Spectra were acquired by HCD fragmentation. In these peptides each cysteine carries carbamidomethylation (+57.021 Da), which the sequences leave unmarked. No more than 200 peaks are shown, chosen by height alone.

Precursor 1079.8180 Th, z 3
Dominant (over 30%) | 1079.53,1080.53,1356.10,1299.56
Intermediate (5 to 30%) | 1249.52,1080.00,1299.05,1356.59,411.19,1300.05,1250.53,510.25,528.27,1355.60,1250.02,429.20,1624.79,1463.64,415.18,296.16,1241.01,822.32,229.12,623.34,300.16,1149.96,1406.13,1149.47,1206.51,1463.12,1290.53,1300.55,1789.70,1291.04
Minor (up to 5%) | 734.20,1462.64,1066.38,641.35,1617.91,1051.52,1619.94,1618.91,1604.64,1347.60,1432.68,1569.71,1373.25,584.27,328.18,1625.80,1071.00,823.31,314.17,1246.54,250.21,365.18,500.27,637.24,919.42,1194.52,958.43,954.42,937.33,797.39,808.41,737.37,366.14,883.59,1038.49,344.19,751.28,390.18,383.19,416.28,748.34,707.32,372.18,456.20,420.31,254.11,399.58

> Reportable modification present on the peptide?
Modifications to report: none.

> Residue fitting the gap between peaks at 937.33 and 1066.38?
Here the gap is 129.05, a match for glutamate (E) with its residue mass of 129.04.

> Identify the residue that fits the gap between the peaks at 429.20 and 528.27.
The spacing comes out at 99.07. That corresponds to valine (V), residue mass 99.07.

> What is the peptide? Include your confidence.
EALDVIVSLLEEHGQGGNYFEDANSCHSF
Match probability: 0.99
Runners-up: none found

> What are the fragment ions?
mz,ion
229.12,int LD
296.16,b3-18
300.16,int ALD
314.17,b3
328.18,int LDV
372.18,int LEE
390.18,y3
411.19,b4-18
429.20,b4
500.27,a5
510.25,b5-18
528.27,b5
623.34,b6-18
637.24,y5
641.35,b6
751.28,y6
808.41,b15-18^2
822.32,y7
937.33,y8
1066.38,y9
1149.47,y20^2
1149.96,y20^2 13C
1241.01,y22-17^2
1249.52,y22^2
1250.02,y22^2 13C
1250.53,y22^2 13C2
1290.53,y23-17^2
1291.04,y23-17^2 13C
1299.05,y23^2
1299.56,y23^2 13C
1355.60,y24^2
1356.10,y24^2 13C
1356.59,y24^2 13C2
1462.64,y26^2
1604.64,y14
1789.70,y16

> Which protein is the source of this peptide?
Secernin-1 (SCRN1, Q12765), residues 125 to 153.

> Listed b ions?
b3, b4, b5 and b6.

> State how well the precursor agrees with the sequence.
The calculated m/z comes out at 1079.8192, for an error of -1.1 ppm.

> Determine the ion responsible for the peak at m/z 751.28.
The signal at m/z 751.28 is annotated y6: the last 6 residues (NSCHSF), charge 1+.